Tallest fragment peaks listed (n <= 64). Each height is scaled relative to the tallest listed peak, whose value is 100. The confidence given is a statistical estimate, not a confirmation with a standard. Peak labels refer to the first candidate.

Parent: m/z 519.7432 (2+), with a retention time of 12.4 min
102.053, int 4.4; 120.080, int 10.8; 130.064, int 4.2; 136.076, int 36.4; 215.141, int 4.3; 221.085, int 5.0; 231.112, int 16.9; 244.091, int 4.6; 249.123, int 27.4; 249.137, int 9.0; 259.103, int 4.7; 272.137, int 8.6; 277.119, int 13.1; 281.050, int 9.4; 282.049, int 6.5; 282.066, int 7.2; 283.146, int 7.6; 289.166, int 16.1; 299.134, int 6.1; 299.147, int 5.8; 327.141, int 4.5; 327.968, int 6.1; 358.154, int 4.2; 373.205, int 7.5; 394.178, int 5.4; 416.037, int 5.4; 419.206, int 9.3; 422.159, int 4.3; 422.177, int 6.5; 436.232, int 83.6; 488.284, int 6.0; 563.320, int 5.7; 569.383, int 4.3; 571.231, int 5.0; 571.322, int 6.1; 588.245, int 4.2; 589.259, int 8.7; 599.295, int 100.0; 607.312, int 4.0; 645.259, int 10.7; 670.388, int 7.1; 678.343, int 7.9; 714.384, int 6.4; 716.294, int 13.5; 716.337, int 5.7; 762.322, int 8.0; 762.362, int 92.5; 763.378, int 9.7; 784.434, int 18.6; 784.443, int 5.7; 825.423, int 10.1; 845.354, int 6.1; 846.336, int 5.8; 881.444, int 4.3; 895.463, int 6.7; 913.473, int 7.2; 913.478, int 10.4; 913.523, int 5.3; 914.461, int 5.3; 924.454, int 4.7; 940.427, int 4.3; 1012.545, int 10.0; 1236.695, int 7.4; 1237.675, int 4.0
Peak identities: 289.166 [y2 +NR], 436.232 [y3 +F], 599.295 [y4 +Y], 762.362 [y5 +Y], 277.119 [b2 +EF], 272.137 [y2-NH3], 419.206 [y3-NH3], 422.177 [b3-H2O], 102.053 [a1], 249.123 [a2], 588.245 [int. YYFN], 120.080 [imm F], 136.076 [imm Y]
Best match: EFYYFNR
Estimated probability: 0.98
Modified residues: none | Formula: C51H63N11O13 | Mass error: +10.7 ppm | Backbone bonds with an ion: 4 of 6 | Neutral mass: 1037.472 Da | Stretches of unproven order: E1-F2, N6-R7

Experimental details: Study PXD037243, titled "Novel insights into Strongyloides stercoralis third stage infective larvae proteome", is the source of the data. The sample was prepared from Strongyloides stercoralis. Recorded for this sample: material: infective third-stage larvae (iL3); time: 3 days agar plate culture; extract: RapiGest SF in TEAB lysate, tryptic digest. The enzyme used for digestion was trypsin. The measurements were made on TripleTOF 5600.